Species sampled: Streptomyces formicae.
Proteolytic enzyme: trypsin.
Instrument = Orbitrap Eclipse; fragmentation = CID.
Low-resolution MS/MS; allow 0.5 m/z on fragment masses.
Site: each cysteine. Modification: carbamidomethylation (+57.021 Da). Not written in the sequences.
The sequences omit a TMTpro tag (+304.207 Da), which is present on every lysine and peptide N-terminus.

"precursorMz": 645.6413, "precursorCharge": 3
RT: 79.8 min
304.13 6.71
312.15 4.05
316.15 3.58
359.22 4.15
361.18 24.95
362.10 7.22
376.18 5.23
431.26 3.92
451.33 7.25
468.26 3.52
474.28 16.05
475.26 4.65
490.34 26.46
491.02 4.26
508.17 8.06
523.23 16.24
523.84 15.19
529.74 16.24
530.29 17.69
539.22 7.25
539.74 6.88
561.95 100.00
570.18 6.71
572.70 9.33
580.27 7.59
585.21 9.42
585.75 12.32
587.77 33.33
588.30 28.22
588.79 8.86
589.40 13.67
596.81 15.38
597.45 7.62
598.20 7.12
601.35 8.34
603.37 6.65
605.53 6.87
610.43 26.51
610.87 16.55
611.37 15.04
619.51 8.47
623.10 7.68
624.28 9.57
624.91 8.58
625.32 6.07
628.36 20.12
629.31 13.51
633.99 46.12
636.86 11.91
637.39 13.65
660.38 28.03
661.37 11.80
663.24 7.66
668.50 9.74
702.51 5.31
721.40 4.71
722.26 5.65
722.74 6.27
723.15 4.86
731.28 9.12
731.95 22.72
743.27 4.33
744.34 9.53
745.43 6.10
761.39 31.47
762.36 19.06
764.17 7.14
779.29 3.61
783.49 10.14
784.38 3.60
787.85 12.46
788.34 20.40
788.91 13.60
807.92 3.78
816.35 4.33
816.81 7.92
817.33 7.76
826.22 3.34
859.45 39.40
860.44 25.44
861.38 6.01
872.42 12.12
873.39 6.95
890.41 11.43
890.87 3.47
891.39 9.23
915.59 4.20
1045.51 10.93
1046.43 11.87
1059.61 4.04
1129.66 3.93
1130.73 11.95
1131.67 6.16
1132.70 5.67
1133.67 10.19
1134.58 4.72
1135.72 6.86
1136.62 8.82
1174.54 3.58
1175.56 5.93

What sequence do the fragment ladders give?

Precursor (3+) at m/z 645.6413: neutral mass 1933.902 Da.

y ions read from the C-terminal end; the starting point is water plus a proton (19.018):
y2 304.13: +285.11 = a gap consistent with E + R, or V + W
y3 361.18: +57.05 = G
y4 474.28: +113.10 = L/I
y5 603.37: +129.09 = E
y6 660.38: +57.01 = G
y7 761.39: +101.01 = T
y8 890.41: +129.02 = E
Delta (MH+ - last y): 1044.50 = a gap that this step does not resolve

The b series goes from the N-terminus, and its starting value is a proton (1.007):
b1 468.26: +467.25 = Y with the terminal +304.21
b2 597.45: +129.19 = E
b4 859.45: +262.00 = a gap consistent with D + F, or D + M(+15.99), or M + M, or V + Y
b5 1045.51: +186.06 = W
b6 1174.54: +129.03 = E

That gives YE[262.00]WETGELG[285.11]; these steps do not settle the rest. Read L as L or I.

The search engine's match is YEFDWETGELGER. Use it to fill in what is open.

- FD: calculated 262.095, observed 262.00
- ER: calculated 285.144, observed 285.11
Total: 1933.902 Da calculated, 1933.902 Da from the precursor.

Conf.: very strong, 99%
Ions assigned: 304.13 -> y2+ +ER | 361.18 -> y3+ +G | 474.28 -> y4+ +L | 603.37 -> y5+ +E | 660.38 -> y6+ +G | 761.39 -> y7+ +T | 890.41 -> y8+ +E | 468.26 -> b1+ +Y | 597.45 -> b2+ +E | 859.45 -> b4+ +FD | 1045.51 -> b5+ +W | 1174.54 -> b6+ +E | 587.77 -> b6++ | 731.28 -> b9++ +TGE | 788.34 -> b10++ +L | 816.35 -> b11++ +G | 744.34 -> b3+ or y7-NH3+ | 362.10 -> y3+ M+1 | 475.26 -> y4+ M+1 | 661.37 -> y6+ M+1 | 762.36 -> y7+ M+1 | 860.44 -> b4+ M+1